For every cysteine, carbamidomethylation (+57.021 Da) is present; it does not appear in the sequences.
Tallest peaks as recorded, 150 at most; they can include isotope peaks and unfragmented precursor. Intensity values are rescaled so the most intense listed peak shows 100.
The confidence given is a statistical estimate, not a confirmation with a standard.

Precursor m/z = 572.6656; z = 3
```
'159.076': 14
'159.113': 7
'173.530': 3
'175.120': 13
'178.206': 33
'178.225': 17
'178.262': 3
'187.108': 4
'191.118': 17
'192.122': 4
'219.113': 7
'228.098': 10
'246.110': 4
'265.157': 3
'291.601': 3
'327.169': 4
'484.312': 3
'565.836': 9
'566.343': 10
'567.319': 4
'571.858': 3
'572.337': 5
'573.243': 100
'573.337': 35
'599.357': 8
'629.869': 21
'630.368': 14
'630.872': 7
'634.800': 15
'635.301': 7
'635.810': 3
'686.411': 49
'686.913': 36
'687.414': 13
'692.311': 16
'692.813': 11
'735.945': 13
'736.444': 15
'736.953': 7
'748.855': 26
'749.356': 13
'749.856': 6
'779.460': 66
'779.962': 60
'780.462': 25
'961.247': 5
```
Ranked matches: {"SASVLQYLRVPLVDR": 0.99}
Formula: C77H130N22O22
Precursor mass error: +1.1 ppm
Intensity explained: 55%
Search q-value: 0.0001
Ion assignments: {"175.120": "y1", "599.357": "y5", "484.312": "y8 2+", "565.836": "y9 2+", "629.869": "y10 2+", "686.411": "y11 2+", "735.945": "y12 2+", "779.460": "y13 2+", "159.076": "b2", "246.110": "b3", "228.098": "b3-H2O", "327.169": "b4-H2O", "159.113": "int(SV-CO)", "187.108": "int(SV)", "566.343": "y9 2+ isotope", "630.368": "y10 2+ isotope", "630.872": "y10 2+ 2nd isotope", "686.913": "y11 2+ isotope", "687.414": "y11 2+ 2nd isotope", "736.444": "y12 2+ isotope", "736.953": "y12 2+ 2nd isotope", "779.962": "y13 2+ isotope", "780.462": "y13 2+ 2nd isotope"}

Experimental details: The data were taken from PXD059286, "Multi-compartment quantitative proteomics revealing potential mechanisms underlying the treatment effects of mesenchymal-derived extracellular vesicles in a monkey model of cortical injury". The biological material was derived from Macaca mulatta. The sample: material: depleted plasma; health: cortical injury of primary motor cortex; time: 14 days after injury (before second infusion). Proteolysis was carried out with trypsin. Fragmentation: HCD; instrument: Orbitrap Fusion Lumos.